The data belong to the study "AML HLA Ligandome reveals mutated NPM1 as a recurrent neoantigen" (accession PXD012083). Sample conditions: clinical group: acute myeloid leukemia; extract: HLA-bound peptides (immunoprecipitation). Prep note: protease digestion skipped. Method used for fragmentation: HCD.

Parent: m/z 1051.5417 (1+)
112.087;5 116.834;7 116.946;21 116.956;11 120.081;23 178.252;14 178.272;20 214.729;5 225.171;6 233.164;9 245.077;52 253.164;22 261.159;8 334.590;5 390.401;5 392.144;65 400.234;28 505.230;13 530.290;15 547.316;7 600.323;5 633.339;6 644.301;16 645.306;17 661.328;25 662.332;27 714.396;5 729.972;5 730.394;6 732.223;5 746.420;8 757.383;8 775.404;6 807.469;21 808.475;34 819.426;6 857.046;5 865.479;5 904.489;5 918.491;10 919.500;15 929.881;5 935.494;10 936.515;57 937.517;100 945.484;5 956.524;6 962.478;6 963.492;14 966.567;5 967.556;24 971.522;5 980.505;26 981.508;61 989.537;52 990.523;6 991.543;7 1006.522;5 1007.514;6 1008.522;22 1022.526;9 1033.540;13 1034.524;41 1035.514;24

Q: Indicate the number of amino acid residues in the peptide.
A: A total of 9 residues.

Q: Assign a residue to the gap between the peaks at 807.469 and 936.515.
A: The residue matching the gap of 129.046 is glutamate (E), residue mass 129.043.

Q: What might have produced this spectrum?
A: DEFLRISTA - 0.99

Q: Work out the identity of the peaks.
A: 547.316 -> y5, 807.469 -> y7, 936.515 -> y8, 245.077 -> b2, 392.144 -> b3, 505.230 -> b4, 661.328 -> b5, 962.478 -> b8, 530.290 -> y5-NH3, 918.491 -> y8-H2O, 644.301 -> b5-NH3, 757.383 -> b6-NH3, 1033.540 -> parent-H2O, 1034.524 -> parent-NH3, 112.087 -> imm. R-NH3, 120.081 -> imm. F

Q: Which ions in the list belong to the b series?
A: b2, b3, b4, b5 and b8.

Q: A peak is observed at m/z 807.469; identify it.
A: The peak at m/z 807.469 is assigned to y7, which represents the last 7 residues (FLRISTA), charge 1+.

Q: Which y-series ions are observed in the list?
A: y5, y7 and y8.

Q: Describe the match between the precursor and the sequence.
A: Error in ppm: -0.1 (calculated m/z 1051.5419).